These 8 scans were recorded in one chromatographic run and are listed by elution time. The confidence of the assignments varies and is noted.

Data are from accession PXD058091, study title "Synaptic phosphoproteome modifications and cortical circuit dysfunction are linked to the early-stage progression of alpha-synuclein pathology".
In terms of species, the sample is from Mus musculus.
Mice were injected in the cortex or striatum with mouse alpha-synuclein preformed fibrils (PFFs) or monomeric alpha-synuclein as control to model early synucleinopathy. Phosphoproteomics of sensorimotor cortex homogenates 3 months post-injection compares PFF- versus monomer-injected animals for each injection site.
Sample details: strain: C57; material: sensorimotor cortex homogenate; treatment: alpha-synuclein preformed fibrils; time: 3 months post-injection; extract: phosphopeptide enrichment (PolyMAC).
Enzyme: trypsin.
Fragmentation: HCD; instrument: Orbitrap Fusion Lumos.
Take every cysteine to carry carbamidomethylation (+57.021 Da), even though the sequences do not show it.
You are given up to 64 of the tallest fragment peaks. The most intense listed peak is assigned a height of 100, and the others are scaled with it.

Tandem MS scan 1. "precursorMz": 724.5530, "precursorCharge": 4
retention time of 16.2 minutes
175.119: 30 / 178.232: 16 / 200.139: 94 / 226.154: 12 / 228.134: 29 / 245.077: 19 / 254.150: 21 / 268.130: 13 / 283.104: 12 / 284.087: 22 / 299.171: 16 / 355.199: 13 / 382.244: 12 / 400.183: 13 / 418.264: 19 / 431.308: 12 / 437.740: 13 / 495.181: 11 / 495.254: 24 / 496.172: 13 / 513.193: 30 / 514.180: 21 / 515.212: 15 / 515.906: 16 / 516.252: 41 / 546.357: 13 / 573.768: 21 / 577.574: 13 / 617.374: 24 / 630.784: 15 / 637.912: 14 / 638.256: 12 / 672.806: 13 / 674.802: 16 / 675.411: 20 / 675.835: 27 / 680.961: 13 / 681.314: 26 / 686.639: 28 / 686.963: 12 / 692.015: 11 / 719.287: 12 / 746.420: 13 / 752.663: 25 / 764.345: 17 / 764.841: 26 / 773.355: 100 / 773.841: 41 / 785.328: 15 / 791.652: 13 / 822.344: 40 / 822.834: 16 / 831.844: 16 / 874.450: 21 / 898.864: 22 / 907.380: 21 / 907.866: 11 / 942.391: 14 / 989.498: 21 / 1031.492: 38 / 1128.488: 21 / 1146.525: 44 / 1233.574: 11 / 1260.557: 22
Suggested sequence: NLAKPGVTS[Phospho]TSDS[Phospho]EDEDDQEGEKKR
Posterior probability: 30%
Competing matches: NLAKPGVT[Phospho]STSDS[Phospho]EDEDDQEGEKKR - 25%; NLAKPGVTST[Phospho]SDS[Phospho]EDEDDQEGEKKR - 10%; NLAKPGVTSTS[Phospho]DS[Phospho]EDEDDQEGEKKR - 10%
Same sequence; the site is what is uncertain.
Observed mass: 2894.183 Da
Assigned peaks under the best match:
y1: 175.119
a2: 200.139
b2: 228.134
b5-NH3²⁺: 254.150
b3: 299.171
int PGVT: 355.199
int KPGV: 382.244
y3: 431.308
y7²⁺: 437.740
y8²⁺: 495.254
b10-H2O²⁺: 516.252
y5: 617.374
y11²⁺: 674.802
y6: 746.420
y13-H3PO4²⁺: 773.841
y8: 989.498
b10-H2O: 1031.492
y10: 1233.574

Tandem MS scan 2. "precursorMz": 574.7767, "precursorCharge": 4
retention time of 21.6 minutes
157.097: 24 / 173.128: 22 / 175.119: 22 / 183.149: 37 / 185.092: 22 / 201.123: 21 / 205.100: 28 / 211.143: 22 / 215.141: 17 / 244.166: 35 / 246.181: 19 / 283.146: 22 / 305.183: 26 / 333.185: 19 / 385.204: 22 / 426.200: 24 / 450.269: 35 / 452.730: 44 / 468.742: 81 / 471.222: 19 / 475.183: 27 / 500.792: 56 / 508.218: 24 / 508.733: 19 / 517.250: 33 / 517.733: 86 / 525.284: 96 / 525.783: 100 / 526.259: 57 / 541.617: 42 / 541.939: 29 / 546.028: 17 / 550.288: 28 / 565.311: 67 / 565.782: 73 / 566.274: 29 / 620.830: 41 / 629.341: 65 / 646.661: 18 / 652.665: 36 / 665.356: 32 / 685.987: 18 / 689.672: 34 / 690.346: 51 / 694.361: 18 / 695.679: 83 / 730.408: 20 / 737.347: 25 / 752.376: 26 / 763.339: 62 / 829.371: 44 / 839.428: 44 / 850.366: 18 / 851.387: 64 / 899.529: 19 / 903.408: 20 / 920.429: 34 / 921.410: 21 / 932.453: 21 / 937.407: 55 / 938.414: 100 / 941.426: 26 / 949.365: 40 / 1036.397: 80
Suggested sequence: IERQES[Phospho]SEQETPTRGELVK
Posterior probability: 70%
Competing matches: IERQESS[Phospho]EQETPTRGELVK - 20%
Same sequence; the site is what is uncertain.
Species: Mus musculus
Observed mass: 2295.078 Da
Assigned peaks under the best match:
a2: 215.141
y2: 246.181
y8²⁺: 450.269
b8-H3PO4²⁺: 471.222
y9²⁺: 500.792
precursor-H3PO4⁴⁺: 550.288
y10²⁺: 565.311
y11-NH3²⁺: 620.830
y11²⁺: 629.341
y8: 899.529
b16-H3PO4²⁺: 920.429
b8-H3PO4: 941.426

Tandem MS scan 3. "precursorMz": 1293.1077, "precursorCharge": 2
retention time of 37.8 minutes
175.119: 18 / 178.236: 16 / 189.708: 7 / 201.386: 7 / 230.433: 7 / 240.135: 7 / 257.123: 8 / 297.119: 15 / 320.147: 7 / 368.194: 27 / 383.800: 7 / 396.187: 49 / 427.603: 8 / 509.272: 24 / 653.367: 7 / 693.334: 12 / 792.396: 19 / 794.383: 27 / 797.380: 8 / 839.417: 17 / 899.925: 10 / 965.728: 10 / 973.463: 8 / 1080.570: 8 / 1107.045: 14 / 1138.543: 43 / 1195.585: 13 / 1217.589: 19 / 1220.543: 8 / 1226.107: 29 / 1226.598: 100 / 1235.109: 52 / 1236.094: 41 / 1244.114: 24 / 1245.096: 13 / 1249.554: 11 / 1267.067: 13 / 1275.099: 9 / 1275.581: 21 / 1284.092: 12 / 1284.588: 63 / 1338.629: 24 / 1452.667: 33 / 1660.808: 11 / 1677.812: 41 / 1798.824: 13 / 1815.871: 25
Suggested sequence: QQGVLQSS[Phospho]PKNAEGSTVTCTGSIR
Posterior probability: 80%
Competing matches: QQGVLQS[Phospho]SPKNAEGSTVTCTGSIR - 5%
Same sequence; the site is what is uncertain.
Species: Mus musculus
Observed mass: 2584.201 Da
Assigned peaks under the best match:
y1: 175.119
b2: 257.123
b3-NH3: 297.119
b4-NH3: 396.187
b5-NH3: 509.272
y6: 693.334
y7: 794.383
y16²⁺: 839.417
y11: 1138.543
y23-NH3²⁺: 1220.543
precursor-H3PO4²⁺: 1244.114
precursor-H2O²⁺: 1284.092
precursor-NH3²⁺: 1284.588
y13: 1338.629
y14: 1452.667
y16-NH3: 1660.808
y16: 1677.812

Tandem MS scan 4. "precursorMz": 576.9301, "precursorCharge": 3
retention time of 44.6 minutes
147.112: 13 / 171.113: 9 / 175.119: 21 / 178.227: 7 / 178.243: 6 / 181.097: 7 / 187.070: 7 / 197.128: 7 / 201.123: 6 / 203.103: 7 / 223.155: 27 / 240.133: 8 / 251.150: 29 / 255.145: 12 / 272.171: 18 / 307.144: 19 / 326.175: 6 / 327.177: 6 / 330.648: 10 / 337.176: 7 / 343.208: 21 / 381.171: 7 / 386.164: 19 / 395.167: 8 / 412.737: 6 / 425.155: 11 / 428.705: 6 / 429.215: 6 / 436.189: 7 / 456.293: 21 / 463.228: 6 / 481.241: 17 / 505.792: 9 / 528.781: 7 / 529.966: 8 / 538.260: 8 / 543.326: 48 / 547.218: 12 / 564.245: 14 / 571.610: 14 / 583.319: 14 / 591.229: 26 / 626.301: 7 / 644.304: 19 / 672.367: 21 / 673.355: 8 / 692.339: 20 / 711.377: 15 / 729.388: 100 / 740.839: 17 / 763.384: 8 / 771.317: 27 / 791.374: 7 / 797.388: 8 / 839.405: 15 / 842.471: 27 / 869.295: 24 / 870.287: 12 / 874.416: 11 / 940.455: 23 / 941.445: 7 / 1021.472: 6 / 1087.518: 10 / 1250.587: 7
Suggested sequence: TRS[Phospho]PS[Phospho]PTLGESLAPR
Posterior probability: 85%
Competing matches: T[Phospho]RSPS[Phospho]PTLGESLAPR - 15%
Same sequence; the site is what is uncertain.
PTMs: phosphorylation on S3 and phosphorylation on S5
Calculated monoisotopic mass: 1727.7645 Da
Intensity explained: 46%
Backbone bonds with an ion: 9 of 14
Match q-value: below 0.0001
Species: Mus musculus
Observed mass: 1727.768 Da
Residues whose order the peaks leave open: T1-S3, P4-T7
Assigned peaks under the best match:
int LG: 171.113
y1: 175.119
int GE: 187.070
int SL: 201.123
y2-NH3: 255.145
y2: 272.171
b3-H3PO4: 327.177
y3: 343.208
b7-H3PO4²⁺: 395.167
y8-H2O²⁺: 412.737
b3: 425.155
y4: 456.293
y5: 543.326
b5-H3PO4: 591.229
y12-NH3²⁺: 644.304
y6: 672.367
y7-H2O: 711.377
y7: 729.388
y8: 842.471
b7-H2O: 869.295

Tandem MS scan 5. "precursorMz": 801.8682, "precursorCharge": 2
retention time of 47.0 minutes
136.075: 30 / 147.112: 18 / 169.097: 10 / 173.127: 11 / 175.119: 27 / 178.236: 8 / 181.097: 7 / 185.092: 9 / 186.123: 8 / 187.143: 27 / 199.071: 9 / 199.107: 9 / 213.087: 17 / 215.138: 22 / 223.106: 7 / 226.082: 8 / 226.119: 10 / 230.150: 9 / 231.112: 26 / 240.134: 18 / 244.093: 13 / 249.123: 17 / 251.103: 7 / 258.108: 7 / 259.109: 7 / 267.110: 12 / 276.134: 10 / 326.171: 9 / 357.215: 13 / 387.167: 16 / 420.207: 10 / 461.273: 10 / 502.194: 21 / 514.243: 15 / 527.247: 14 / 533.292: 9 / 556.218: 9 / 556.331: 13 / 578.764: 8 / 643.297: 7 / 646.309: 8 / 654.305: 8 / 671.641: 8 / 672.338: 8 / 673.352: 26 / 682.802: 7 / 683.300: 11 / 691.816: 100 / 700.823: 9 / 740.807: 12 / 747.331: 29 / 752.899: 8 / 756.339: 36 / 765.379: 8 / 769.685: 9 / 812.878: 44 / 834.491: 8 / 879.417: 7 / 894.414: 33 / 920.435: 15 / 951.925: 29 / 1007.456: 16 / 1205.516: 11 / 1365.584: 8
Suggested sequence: TLLS[Phospho]TSGGSADIDASK
Posterior probability: 75%
Competing matches: TLLST[Phospho]SGGSADIDASK - 15%
Same sequence; the site is what is uncertain.
Species: Mus musculus
Observed mass: 1601.722 Da
Assigned peaks under the best match:
y1: 147.112
a2: 187.143
b2: 215.138
y4: 420.207
y5: 533.292
b6: 683.300
y10: 920.435
y11: 1007.456

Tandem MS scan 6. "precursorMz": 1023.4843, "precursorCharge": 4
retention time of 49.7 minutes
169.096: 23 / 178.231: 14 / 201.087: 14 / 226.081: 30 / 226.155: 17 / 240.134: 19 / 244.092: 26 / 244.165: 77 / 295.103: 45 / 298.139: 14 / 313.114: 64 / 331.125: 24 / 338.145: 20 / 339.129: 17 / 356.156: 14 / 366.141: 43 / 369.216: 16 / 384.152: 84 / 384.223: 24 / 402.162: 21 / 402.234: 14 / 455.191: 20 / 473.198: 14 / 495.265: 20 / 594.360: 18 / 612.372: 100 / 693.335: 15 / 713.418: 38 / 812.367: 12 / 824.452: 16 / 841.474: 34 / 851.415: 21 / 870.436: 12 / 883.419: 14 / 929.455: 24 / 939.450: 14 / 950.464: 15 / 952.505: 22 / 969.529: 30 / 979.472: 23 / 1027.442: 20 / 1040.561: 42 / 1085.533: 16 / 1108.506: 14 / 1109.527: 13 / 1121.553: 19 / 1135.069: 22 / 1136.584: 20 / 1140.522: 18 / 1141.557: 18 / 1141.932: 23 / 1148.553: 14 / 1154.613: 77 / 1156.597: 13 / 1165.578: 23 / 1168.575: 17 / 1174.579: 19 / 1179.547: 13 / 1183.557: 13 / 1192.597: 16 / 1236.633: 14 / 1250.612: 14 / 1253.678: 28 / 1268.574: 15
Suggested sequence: ENSAAPS[Phospho]PGRPQSAS[Phospho]PAKEEQKSETLVNAQQTPLGTPK
Posterior probability: 45%
Competing matches: ENSAAPSPGRPQS[Phospho]AS[Phospho]PAKEEQKSETLVNAQQTPLGTPK - 15%; ENSAAPS[Phospho]PGRPQS[Phospho]ASPAKEEQKSETLVNAQQTPLGTPK - 10%; ENSAAPS[Phospho]PGRPQSASPAKEEQKS[Phospho]ETLVNAQQTPLGTPK - 5%
Same sequence; the site is what is uncertain.
Observed mass: 4089.908 Da
Assigned peaks under the best match:
int AP: 169.096
b2-H2O: 226.081
y2-H2O: 226.155
int AAP: 240.134
b2: 244.092
y2: 244.165
b3-H2O: 313.114
b3: 331.125
int TPLG: 369.216
b4-H2O: 384.152
y4-H2O: 384.223
b4: 402.162
y4: 402.234
b5-H2O: 455.191
b5: 473.198
y6-H2O: 594.360
y6: 612.372
y7: 713.418
y8-NH3: 824.452
y8: 841.474
y9-NH3: 952.505
y9: 969.529
b20-H3PO4²⁺: 1027.442
y11: 1154.613
y12: 1253.678

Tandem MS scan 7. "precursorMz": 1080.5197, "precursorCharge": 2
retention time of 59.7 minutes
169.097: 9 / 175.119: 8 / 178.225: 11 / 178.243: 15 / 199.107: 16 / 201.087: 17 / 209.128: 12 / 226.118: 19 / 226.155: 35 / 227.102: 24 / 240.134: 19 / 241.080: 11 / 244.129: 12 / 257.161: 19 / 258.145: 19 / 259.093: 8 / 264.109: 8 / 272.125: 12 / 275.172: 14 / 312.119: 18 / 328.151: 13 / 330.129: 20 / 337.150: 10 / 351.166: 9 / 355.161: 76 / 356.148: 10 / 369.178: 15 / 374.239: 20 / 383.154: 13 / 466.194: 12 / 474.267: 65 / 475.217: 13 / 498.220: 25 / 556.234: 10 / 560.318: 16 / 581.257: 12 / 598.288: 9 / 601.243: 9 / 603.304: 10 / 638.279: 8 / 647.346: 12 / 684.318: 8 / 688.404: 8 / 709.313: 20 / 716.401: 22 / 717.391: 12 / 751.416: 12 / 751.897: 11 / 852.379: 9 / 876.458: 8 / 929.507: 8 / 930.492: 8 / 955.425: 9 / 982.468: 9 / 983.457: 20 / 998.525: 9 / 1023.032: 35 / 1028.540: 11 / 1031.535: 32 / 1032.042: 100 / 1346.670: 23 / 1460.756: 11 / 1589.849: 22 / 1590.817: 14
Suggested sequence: KPTEFIGGVS[Phospho]STTQSWVQK
Posterior probability: 55%
Competing matches: KPTEFIGGVSS[Phospho]TTQSWVQK - 25%; KPTEFIGGVSST[Phospho]TQSWVQK - 20%
Same sequence; the site is what is uncertain.
Species: Mus musculus
Observed mass: 2159.025 Da
Assigned peaks under the best match:
b2-NH3: 209.128
b2: 226.155
y2-H2O: 257.161
y2-NH3: 258.145
y2: 275.172
int PTE: 328.151
y3: 374.239
int PTEF: 475.217
y4: 560.318
b5: 603.304
y5: 647.346
b13-H2O²⁺: 684.318
a6: 688.404
b6: 716.401
y7: 876.458
b9: 929.507
b10-H3PO4: 998.525
precursor-H3PO4²⁺: 1031.535
y13-H3PO4: 1346.670

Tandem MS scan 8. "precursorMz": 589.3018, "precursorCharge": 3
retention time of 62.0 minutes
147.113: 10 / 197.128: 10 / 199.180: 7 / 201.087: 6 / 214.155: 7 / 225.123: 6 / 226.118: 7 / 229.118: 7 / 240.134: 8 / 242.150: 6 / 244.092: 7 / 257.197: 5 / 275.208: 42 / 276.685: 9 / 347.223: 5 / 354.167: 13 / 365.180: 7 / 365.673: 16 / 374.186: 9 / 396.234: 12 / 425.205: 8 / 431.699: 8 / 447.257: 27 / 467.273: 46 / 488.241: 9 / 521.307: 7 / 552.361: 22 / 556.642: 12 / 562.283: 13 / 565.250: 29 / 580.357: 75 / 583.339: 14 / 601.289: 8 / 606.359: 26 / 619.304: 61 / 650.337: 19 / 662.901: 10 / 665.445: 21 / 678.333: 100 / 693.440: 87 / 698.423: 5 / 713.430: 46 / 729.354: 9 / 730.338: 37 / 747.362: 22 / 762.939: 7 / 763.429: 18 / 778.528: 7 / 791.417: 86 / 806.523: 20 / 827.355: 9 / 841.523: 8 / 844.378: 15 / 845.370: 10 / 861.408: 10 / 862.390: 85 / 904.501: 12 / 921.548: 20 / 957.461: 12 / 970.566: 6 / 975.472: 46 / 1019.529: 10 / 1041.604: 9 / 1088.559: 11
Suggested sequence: [Acetyl]-MLFMLIPMATGNQTR
Posterior probability: 75%
Observed mass: 1764.884 Da
Assigned peaks:
y7-H2O²⁺: 365.180
y7-NH3²⁺: 365.673
y7²⁺: 374.186
y9²⁺: 488.241
b4: 565.250
a5: 650.337
b5: 678.333
y7-H2O: 729.354
y7-NH3: 730.338
y7: 747.362
b6: 791.417
y9-H2O: 957.461
y9: 975.472
b8: 1019.529
y10: 1088.559